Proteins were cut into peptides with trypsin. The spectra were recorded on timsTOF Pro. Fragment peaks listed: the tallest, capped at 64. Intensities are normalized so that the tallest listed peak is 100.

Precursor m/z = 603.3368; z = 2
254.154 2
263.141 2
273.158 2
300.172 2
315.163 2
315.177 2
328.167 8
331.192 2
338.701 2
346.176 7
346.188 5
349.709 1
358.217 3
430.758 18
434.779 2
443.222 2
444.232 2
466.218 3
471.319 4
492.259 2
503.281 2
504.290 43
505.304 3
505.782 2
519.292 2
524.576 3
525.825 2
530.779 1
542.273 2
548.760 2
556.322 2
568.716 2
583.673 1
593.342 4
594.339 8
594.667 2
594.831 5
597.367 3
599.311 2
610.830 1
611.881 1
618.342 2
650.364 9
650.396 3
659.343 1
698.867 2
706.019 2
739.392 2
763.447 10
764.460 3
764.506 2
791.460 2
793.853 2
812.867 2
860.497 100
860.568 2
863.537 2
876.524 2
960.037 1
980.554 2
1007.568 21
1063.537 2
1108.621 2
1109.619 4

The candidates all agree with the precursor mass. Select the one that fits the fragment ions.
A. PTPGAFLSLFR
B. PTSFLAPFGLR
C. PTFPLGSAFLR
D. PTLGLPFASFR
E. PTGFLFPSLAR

The peptide is PTFPLGSAFLR (C). Matched b and y ions by option: 3 for A, 3 for B, 11 for C, 3 for D and 3 for E.

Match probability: 0.99
Peak assignments: 593.342 [y(5)]; 650.364 [y(6) +G]; 763.447 [y(7) +L]; 860.497 [y(8) +P]; 430.758 [y(8)++]; 1007.568 [y(9) +F]; 504.290 [y(9)++]; 1108.621 [y(10) +T]; 346.176 [b(3) +PTF]; 443.222 [b(4) +P]; 556.322 [b(5) +L]; 328.167 [b(3)-H2O]; 594.339 [prec-H2O++]; 594.831 [prec-NH3++]